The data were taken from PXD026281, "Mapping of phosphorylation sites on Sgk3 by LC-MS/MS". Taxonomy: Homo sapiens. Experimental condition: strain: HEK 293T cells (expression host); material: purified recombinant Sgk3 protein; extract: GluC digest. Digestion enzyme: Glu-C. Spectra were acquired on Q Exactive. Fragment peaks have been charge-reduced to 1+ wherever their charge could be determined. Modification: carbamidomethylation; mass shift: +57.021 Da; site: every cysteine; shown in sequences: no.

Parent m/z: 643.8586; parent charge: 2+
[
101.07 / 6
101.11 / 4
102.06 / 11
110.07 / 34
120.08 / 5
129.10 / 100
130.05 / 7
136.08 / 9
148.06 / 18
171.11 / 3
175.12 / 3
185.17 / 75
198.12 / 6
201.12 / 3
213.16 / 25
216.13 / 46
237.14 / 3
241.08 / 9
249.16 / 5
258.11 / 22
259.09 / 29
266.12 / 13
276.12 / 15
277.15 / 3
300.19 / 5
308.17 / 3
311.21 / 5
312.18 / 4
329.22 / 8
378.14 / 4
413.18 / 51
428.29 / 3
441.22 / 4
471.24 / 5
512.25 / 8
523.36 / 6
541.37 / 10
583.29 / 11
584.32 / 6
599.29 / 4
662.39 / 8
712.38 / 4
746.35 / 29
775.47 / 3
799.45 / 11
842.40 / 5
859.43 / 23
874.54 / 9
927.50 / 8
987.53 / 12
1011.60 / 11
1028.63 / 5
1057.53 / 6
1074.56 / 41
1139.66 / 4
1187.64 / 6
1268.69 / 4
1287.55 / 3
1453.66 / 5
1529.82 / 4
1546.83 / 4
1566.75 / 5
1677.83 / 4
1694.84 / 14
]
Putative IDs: {"VISKLYAVHQE": "99%"}
Modified residues: none
Elemental formula: C59H95N15O17
Calculated mass: 1285.7030 Da
Precursor error: -0.3 ppm
Cleavages seen: 10 of 10
From protein: T-complex protein 1 subunit theta (CCT8, P50990)
Assigned peaks: 185.17: a2, 413.18: y3, 216.13: int(SK), 1074.56: y9, 110.07: Imm-H, 746.35: y6, 259.09: y2-NH3, 213.16: b2, 859.43: y7, 258.11: y2-H2O, 148.06: y1, 276.12: y2, 266.12: int(HQ), 987.53: y8, 102.06: Imm-E, 1011.60: b9, 583.29: y5, 541.37: b5, 136.08: Imm-Y, 874.54: b8, 512.25: y4, 329.22: int(ISK), 130.05: y1-H2O, 523.36: b5-H2O, 1057.53: y9-NH3, 101.07: Imm-Q, 198.12: int(SK-H2O), 1187.64: y10, 249.16: int(LY-CO), 471.24: int(YAVH), 311.21: int(ISK-H2O), 300.19: b3, 842.40: y7-NH3, 1139.66: b10, 101.11: Imm-K, 237.14: int(VH), 277.15: int(LY), 171.11: int(AV), 308.17: int(AVH), 201.12: int(IS), 775.47: b7, 428.29: b4